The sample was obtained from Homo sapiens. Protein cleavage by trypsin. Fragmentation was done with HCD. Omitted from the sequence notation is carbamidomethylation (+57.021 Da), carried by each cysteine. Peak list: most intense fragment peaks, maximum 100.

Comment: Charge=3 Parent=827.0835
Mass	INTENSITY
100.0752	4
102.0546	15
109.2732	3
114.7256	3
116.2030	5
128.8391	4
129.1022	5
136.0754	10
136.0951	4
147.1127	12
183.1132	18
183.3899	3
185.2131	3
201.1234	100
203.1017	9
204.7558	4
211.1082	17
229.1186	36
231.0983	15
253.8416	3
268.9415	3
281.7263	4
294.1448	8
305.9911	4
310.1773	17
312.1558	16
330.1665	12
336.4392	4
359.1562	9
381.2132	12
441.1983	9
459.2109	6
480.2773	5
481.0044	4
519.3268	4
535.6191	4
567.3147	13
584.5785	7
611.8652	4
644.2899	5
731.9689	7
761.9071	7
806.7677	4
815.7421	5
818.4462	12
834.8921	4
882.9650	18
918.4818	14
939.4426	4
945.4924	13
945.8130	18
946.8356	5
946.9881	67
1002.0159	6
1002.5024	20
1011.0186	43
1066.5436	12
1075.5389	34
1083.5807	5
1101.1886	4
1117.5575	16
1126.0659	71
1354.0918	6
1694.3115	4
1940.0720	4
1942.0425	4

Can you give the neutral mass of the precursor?
With 1.00728 as the proton mass, (m/z − 1.00728) × 3 = 2478.229 Da.

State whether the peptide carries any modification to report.
Yes, the peptide has acetylation on the N-terminus.

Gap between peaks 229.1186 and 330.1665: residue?
The gap equals 101.0479 and corresponds to threonine (T), which has a residue mass of 101.0477.

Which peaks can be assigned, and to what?
y1+ +K at 147.1127, y2+ +Y at 310.1773, y3+ +A at 381.2132, y4+ +V at 480.2773, y5+ +S at 567.3147, y13++ at 761.9071, y14++ +L at 818.4462, y15++ +E at 882.9650, y16++ +A at 918.4818, y17++ +G at 946.9881, y18++ +Q at 1011.0186, y19++ +E at 1075.5389, y20++ +T at 1126.0659, b2+ +(ac)-SV at 229.1186, b3+ +T at 330.1665, b4+ +E at 459.2109, b6+ +QG at 644.2899, y1-H2O+ at 129.1022, y18-H2O++ at 1002.0159, y18-NH3++ at 1002.5024, y19-H2O++ at 1066.5436, y20-NH3++ at 1117.5575, b2-H2O+ at 211.1082, b3-H2O+ at 312.1558, b4-H2O+ at 441.1983, b9-H2O+ at 939.4426, a1+ at 102.0546, a2+ at 201.1234, internal TE-CO at 203.1017, internal TE at 231.0983, internal TEQ at 359.1562, Y immonium at 136.0754

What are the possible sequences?
(ac)-SVTEQGAELSNEERNLLSVAYK
Certainty: 0.99

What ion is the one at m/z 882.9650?
The ion observed at m/z 882.9650 is y15++. It represents the last 15 residues (ELSNEERNLLSVAYK), charge 2+.

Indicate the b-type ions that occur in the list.
b2, b3, b4 and b6.